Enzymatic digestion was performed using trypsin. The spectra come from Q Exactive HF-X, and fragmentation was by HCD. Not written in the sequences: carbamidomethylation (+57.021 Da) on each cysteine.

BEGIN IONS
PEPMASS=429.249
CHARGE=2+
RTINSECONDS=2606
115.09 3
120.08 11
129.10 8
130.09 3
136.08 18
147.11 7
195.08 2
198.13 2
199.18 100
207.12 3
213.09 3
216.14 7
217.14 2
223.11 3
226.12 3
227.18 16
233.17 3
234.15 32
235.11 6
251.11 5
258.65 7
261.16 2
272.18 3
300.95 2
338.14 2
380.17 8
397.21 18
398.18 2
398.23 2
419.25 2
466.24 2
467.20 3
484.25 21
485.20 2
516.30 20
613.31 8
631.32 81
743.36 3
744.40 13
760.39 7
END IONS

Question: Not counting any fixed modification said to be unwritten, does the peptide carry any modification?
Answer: No, there is none to report.

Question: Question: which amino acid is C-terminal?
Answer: The residue is lysine (K).

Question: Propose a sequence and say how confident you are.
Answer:
1. LIFSYSK (confidence 0.99)

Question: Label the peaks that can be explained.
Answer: 120.08 -> Imm-F, 129.10 -> y1-H2O, 130.09 -> y1-NH3, 136.08 -> Imm-Y, 147.11 -> y1, 199.18 -> a2, 207.12 -> internal FS-CO, 216.14 -> y2-H2O, 223.11 -> internal SY-CO, 227.18 -> b2, 233.17 -> internal IF-CO, 234.15 -> y2, 235.11 -> internal FS, 251.11 -> internal SY, 261.16 -> internal IF, 338.14 -> internal SYS, 380.17 -> internal FSY-H2O, 397.21 -> y3, 398.18 -> internal FSY, 466.24 -> y4-H2O, 484.25 -> y4, 613.31 -> y5-H2O, 631.32 -> y5, 744.40 -> y6

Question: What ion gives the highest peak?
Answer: The signal at m/z 199.18 is annotated a2: the first 2 residues (LI), charge 1+, minus CO.

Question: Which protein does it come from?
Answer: ATP-dependent helicase/deoxyribonuclease subunit B (addB, A0AAW8RCI4, Carnobacterium divergens), residues 697 to 703 (shared; other genes: 1).

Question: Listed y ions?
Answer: y1, y2, y3, y4, y5 and y6.